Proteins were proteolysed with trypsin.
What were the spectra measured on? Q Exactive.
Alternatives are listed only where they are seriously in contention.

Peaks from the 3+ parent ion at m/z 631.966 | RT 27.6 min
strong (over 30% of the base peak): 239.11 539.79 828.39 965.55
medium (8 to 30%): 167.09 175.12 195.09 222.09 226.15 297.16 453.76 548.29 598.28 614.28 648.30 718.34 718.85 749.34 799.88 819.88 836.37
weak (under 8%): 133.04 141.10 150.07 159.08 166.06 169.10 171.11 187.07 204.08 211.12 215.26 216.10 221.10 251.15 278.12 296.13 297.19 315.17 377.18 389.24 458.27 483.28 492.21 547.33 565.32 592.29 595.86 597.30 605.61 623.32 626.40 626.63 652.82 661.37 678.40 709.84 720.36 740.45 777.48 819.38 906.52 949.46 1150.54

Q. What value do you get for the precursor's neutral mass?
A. Mass (neutral) 1892.876 Da, computed as (m/z − 1.00728) × 3.

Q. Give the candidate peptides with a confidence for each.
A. THGYNQDGDEVISFRR [99%]

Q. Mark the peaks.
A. internal-HG-CO = 167.09, y1 = 175.12, internal-HG = 195.09, a2 = 211.12, b2-H2O = 221.10, b2 = 239.11, b3-H2O = 278.12, b3 = 296.13, y6²⁺ = 389.24, y7²⁺ = 453.76, y9²⁺ = 539.79, y4-NH3 = 548.29, y4 = 565.32, y10²⁺ = 597.30, y15³⁺ = 598.28, y11-NH3²⁺ = 652.82, y5-NH3 = 661.37, y5 = 678.40, y12-NH3²⁺ = 709.84, y6 = 777.48, y13²⁺ = 799.88, y14-H2O²⁺ = 819.38, y14-NH3²⁺ = 819.88, y14²⁺ = 828.39, y7 = 906.52
Probable second peptide in the scan: LGGSLSTGVDSDR [z=2] - b2 = 171.11, b4 = 315.17, y3 = 377.18, y4 = 492.21, y6 = 648.30, y7 = 749.34, y8 = 836.37, y9 = 949.46, y12 = 1150.54